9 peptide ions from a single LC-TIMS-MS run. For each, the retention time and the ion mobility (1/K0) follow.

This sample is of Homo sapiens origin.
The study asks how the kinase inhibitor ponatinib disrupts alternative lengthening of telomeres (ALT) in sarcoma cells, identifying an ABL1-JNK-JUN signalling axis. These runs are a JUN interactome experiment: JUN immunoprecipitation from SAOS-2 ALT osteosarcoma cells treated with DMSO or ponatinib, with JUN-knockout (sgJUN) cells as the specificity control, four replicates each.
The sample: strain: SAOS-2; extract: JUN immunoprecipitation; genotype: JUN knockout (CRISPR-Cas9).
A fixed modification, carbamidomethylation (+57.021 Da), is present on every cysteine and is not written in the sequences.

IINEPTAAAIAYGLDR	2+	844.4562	66.1	1.030
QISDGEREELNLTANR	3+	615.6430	30.5	0.845
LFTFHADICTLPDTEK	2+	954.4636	64.4	1.100
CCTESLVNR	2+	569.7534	16.9	0.847
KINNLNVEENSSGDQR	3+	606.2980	16.9	0.785
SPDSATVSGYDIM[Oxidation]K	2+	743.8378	28.9	0.950
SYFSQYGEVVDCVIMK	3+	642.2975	78.2	0.860
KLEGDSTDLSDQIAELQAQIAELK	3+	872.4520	82.8	0.929
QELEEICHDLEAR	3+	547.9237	44.3	0.798